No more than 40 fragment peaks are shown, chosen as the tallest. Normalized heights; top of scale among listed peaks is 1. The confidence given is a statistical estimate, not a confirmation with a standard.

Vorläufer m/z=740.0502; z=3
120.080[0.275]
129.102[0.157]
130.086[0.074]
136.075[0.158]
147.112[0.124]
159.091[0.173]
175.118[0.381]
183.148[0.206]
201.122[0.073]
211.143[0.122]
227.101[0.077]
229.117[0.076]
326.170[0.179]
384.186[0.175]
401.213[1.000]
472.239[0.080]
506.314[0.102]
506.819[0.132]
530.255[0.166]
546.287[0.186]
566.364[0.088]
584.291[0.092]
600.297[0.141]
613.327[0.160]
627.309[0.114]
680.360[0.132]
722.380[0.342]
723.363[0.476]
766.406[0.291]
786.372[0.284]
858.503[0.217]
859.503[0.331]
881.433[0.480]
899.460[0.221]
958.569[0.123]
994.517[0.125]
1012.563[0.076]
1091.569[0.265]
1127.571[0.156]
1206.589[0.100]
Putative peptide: DKEVQWIIDPLDGTTNFVK (99%)
Modified residues: none | Calculated monoisotopic mass: 2217.1317 Da | Share of listed intensity explained: 42% | Bond coverage: 10 of 18 | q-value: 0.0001 | Residues whose order the peaks leave open: D1-V4, G13-V18
What each peak is: Imm-F = 120.080, y1-H2O = 129.102, y1-NH3 = 130.086, y1 = 147.112, Imm-W = 159.091, b2-NH3 = 227.101, int(IDP) = 326.170, b4 = 472.239, y10++ = 546.287, b5 = 600.297, y7 = 766.406, b6 = 786.372, y8 = 881.433, b7 = 899.460, y9 = 994.517, y10 = 1091.569, b9 = 1127.571, y11 = 1206.589

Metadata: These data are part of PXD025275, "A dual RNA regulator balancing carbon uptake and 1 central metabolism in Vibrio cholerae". Species sampled: Vibrio cholerae O1 biovar El Tor str. N16961. Recorded for this sample: material: cell lysate immunoprecipitate; genotype: wild type with SPA-tagged vcdP over-expression plasmid; treatment: anti-FLAG pull-down; medium: LB; time: mid-log phase. Enzyme: trypsin. Acquisition details: instrument Q Exactive Plus, fragmentation HCD.